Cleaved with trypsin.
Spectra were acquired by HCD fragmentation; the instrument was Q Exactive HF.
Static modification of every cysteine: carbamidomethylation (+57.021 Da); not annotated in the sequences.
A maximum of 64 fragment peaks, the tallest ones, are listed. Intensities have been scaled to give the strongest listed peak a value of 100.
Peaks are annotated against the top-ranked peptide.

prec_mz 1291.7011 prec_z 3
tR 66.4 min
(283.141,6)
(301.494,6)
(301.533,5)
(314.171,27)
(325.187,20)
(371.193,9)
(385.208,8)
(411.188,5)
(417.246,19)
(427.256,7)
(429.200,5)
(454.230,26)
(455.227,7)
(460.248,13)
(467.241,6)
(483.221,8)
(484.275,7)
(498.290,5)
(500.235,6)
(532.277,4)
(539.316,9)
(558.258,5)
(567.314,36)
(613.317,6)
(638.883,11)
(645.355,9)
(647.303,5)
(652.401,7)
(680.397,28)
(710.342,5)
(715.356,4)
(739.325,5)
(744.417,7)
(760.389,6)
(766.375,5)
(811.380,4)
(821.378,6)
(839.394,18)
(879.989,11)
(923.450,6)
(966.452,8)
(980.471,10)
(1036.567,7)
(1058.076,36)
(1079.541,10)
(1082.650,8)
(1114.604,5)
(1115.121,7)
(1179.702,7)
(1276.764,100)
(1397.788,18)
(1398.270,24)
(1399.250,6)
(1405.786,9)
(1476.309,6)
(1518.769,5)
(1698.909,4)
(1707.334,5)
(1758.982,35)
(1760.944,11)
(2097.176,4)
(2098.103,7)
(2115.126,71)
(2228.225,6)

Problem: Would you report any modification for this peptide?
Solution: Negative.

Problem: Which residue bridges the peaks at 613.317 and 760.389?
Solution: Delta = 147.072; match: phenylalanine (F) (residue mass 147.068).

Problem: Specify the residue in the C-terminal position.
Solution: R = arginine.

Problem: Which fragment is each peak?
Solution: 283.14: internal-PGGA, 314.17: b3, 325.19: internal-PVQ, 371.19: internal-QEL, 385.21: internal-AELA, 417.25: y3, 427.26: b4, 429.20: internal-ELAD, 454.23: internal-PVQE, 483.22: internal-PGGAAE, 484.28: internal-QELL, 498.29: b5, 532.28: y4, 567.31: internal-PVQEL, 613.32: b6, 638.88: y11++, 645.36: y5, 680.40: internal-PVQELL, 744.42: y6, 760.39: b7, 879.99: y17++, 923.45: b8, 980.47: b9, 1058.08: y21++, 1079.54: b10, 1082.65: y9, 1114.60: y22++, 1179.70: y10, 1276.76: y11, 1397.79: y27++, 1405.79: y12, 1758.98: y17, 2098.10: b20-NH3, 2115.13: b20, 2228.23: y22

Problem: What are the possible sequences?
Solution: LAELADFYGVPVQELLPGTTPGGAAEPPPKLVLDLER (prob. 0.99)

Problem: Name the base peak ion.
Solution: That peak, m/z 1276.764, is y11: the last 11 residues (PPPKLVLDLER), charge 1+.

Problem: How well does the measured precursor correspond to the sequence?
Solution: The m/z should be 1291.6943 in theory, so the error is +5.2 ppm.